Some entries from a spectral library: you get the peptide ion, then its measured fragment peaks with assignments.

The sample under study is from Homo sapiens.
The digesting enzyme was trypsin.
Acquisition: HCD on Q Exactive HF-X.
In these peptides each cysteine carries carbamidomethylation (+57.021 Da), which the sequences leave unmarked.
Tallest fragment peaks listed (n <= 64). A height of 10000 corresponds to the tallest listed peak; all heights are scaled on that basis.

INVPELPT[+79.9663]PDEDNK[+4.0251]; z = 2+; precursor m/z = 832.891
1) 200.1394 / 423 a2
2) 211.1082 / 1006 b2-NH3
3) 213.0881 / 301 internal-PD
4) 227.1029 / 2505 internal-PE
5) 228.1344 / 10000 b2
6) 245.0770 / 356 internal-DE
7) 265.1810 / 518 y2
8) 300.2711 / 640
9) 310.1743 / 316 b3-NH3
10) 314.2026 / 423
11) 326.1700 / 303 internal-VPE
12) 327.2021 / 1296 b3
13) 340.1870 / 2250 internal-PEL
14) 385.1730 / 370
15) 416.2435 / 281
16) 437.2680 / 284
17) 485.3020 / 365
18) 500.1986 / 407 y8²⁺
19) 509.2536 / 351 y4
20) 520.2762 / 818
21) 526.2793 / 609
22) 571.2354 / 423
23) 620.8056 / 689 y11-H3PO4²⁺
24) 627.8840 / 529
25) 637.2463 / 280
26) 647.3492 / 452
27) 666.3843 / 492 b6
28) 669.7903 / 1288 y11²⁺
29) 670.3041 / 591
30) 700.3656 / 365
31) 703.3207 / 580 y6-H2O
32) 704.3076 / 279 y6-NH3
33) 721.3303 / 2996 y6
34) 735.2189 / 357 internal-PT[+79.9663]PDED
35) 762.3937 / 377
36) 784.4009 / 383
37) 803.3788 / 303
38) 804.3605 / 330 y7-H3PO4
39) 820.3331 / 426
40) 859.4241 / 388
41) 872.5240 / 360
42) 873.5258 / 447
43) 883.4112 / 500
44) 884.3989 / 321
45) 901.4214 / 3708 y8-H3PO4
46) 903.4418 / 390
47) 967.5309 / 553
48) 981.3837 / 313 y8-H2O
49) 999.3950 / 2146 y8
50) 1014.4936 / 591 y9-H3PO4
51) 1074.3986 / 307
52) 1112.4773 / 516 y9
53) 1172.6171 / 1074
54) 1173.6353 / 317
55) 1222.5778 / 565
56) 1223.5476 / 629
57) 1224.5690 / 307
58) 1240.5994 / 4214 y11-H3PO4
59) 1242.5822 / 305
60) 1254.7700 / 341
61) 1258.6140 / 361
62) 1259.6553 / 398
63) 1320.5607 / 326 y11-H2O
64) 1338.5791 / 2148 y11
Confidence: 0.99

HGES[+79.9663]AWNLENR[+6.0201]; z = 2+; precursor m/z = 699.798
1) 255.1090 / 240
2) 260.1818 / 482
3) 278.1547 / 305 y2-NH3
4) 278.1920 / 607
5) 295.1828 / 1531 y2
6) 296.1615 / 234
7) 300.2562 / 394
8) 304.1511 / 558
9) 306.1201 / 1086 b3-H2O
10) 312.1310 / 323
11) 324.1311 / 926 b3
12) 369.1511 / 487
13) 375.1984 / 333
14) 383.1937 / 347
15) 393.1528 / 899 b4-H3PO4
16) 401.2033 / 2444
17) 424.2231 / 484 y3
18) 440.1902 / 395
19) 464.1894 / 750 b5-H3PO4
20) 490.2264 / 377
21) 537.3083 / 492 y4
22) 578.7978 / 234
23) 603.3138 / 235
24) 633.2964 / 233
25) 641.8055 / 1904
26) 650.3068 / 778
27) 650.8101 / 10000 precursor-H3PO4²⁺
28) 652.3511 / 242
29) 659.8156 / 1554
30) 704.3582 / 1204
31) 735.4028 / 388
32) 764.3159 / 317 b7-H3PO4
33) 765.3190 / 399
34) 780.3512 / 305
35) 788.4012 / 424
36) 803.4229 / 396
37) 837.4301 / 1379 y6
38) 860.4489 / 1409
39) 873.4882 / 439
40) 877.3994 / 292 b8-H3PO4
41) 886.3726 / 683
42) 901.4820 / 847
43) 908.4691 / 1199 y7
44) 909.4473 / 417
45) 928.3763 / 272
46) 931.4872 / 491
47) 971.4716 / 738
48) 977.4928 / 1688 y8-H3PO4
49) 988.5009 / 410
50) 989.4888 / 335
51) 995.5054 / 244
52) 999.4596 / 1655
53) 1006.4357 / 523 b9-H3PO4
54) 1045.5201 / 316
55) 1075.4706 / 240 y8
56) 1088.5264 / 414
57) 1106.5365 / 1959 y9-H3PO4
58) 1146.5403 / 352
59) 1162.5616 / 272
60) 1163.5551 / 5190 y10-H3PO4
61) 1173.5342 / 265
62) 1181.5714 / 372
63) 1191.5504 / 338
64) 1261.5288 / 441 y10
Confidence: 0.99